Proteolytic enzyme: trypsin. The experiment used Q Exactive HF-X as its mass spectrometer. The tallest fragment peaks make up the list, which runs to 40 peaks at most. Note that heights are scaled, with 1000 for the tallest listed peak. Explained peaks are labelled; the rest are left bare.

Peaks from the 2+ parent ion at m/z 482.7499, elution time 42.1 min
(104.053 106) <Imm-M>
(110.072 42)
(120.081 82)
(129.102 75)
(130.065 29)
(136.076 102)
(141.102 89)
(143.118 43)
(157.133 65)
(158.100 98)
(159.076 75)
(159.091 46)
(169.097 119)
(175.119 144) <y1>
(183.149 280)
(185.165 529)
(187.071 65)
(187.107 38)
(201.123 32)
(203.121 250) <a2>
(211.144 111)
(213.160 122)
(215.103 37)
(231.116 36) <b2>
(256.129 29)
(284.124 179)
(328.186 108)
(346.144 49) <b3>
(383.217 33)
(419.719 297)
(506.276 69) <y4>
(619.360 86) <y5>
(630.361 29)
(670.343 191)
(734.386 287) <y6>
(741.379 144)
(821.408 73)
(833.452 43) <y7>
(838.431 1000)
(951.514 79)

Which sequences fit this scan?
MVDLMISR
Reliability: very strong
Further peaks fit a co-eluting peptide: LVDAPLPAWTHAR, 3+, precursor 482.93. Ions: b2 = 213.16; b3 = 328.19; y3 = 383.22; y5 = 670.34; y6 = 741.38; y7 = 838.43; y8 = 951.51